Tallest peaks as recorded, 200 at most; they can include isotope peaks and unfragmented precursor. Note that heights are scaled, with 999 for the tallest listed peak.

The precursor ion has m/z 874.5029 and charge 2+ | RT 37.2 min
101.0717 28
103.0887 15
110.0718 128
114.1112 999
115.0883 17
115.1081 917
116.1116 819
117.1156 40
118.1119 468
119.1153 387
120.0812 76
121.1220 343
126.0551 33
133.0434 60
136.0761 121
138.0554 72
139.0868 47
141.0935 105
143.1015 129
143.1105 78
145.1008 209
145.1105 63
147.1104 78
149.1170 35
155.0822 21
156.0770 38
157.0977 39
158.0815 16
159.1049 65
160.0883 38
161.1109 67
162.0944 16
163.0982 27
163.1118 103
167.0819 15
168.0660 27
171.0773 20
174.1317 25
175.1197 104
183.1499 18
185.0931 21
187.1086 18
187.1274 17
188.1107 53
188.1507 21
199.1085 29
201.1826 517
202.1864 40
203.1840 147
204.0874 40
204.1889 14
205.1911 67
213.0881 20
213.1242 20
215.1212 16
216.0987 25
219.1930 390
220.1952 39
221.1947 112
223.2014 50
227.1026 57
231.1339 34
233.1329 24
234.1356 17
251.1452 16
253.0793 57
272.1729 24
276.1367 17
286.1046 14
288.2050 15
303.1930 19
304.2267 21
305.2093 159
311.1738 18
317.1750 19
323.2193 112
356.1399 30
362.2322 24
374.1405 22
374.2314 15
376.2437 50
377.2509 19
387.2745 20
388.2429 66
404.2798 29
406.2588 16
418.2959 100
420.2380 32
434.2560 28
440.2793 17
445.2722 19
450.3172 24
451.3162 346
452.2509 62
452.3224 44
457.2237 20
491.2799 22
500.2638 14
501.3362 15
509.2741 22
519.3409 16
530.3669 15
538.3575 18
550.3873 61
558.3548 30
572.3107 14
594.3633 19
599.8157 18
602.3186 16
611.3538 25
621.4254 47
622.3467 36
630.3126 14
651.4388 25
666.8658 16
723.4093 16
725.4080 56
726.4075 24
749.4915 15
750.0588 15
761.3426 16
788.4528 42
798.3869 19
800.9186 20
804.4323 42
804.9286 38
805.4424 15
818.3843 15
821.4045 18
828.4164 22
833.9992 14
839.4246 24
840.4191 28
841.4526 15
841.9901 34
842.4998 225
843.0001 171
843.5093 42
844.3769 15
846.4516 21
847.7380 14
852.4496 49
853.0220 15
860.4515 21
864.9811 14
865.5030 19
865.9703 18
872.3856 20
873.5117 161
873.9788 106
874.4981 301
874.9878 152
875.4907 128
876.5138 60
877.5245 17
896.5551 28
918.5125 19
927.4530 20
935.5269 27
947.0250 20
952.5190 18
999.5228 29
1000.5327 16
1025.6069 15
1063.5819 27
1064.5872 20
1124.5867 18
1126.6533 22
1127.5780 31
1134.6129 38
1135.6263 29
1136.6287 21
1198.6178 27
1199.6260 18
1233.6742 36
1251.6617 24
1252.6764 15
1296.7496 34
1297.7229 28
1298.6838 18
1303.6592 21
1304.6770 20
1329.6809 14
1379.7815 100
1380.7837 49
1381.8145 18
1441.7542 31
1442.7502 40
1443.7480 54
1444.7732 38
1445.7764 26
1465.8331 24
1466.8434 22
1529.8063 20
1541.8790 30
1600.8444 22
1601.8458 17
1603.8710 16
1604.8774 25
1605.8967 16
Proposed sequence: (itraq8)-M(ox)GLTEFQAVK(itraq8) (0.90)
Formula: C64[13C]14H130N18[15N]2O22S; Theoretical neutral mass: 1746.9800 Da; Bonds covered: 9 of 9; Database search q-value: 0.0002; Neutral mass: 1746.991 Da; Order taken from the database: none
Fragment matches: 451.3162: y(1), 550.3873: y(2), 621.4254: y(3), 749.4915: y(4), 896.5551: y(5), 1025.6069: y(6), 1126.6533: y(7), 1296.7496: y(9), 452.2509: b(1), 509.2741: b(2), 622.3467: b(3), 723.4093: b(4), 852.4496: b(5), 999.5228: b(6), 1127.5780: b(7), 1198.6178: b(8), 611.3538: y(8)-H2O^2, 445.2722: b(2)-CH4SO, 558.3548: b(3)-CH4SO, 788.4528: b(5)-CH4SO, 1063.5819: b(7)-CH4SO, 1134.6129: b(8)-CH4SO, 594.3633: a(3), 842.4998: parent-CH4SO^2, 865.5030: parent-H2O^2, 874.4981: parent^2, 101.0717: imm Q, 114.1112: tag reporter, 115.1081: tag reporter, 116.1116: tag reporter, 117.1156: tag reporter, 118.1119: tag reporter, 119.1153: tag reporter, 121.1220: tag reporter, 452.3224: y(1) isotope, 843.0001: parent-CH4SO^2 isotope, 843.5093: parent-CH4SO^2 2nd isotope, 1000.5327: b(6) isotope, 1064.5872: b(7)-CH4SO isotope, 1135.6263: b(8)-CH4SO isotope, 1136.6287: b(8)-CH4SO 2nd isotope, 1199.6260: b(8) isotope

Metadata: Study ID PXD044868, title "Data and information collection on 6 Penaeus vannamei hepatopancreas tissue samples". Source organism: Penaeus vannamei. Sample conditions: material: hepatopancreas; treatment: white spot syndrome virus infection; time: 12 h post infection. Protease for the digest: trypsin. These spectra were measured on Q Exactive HF.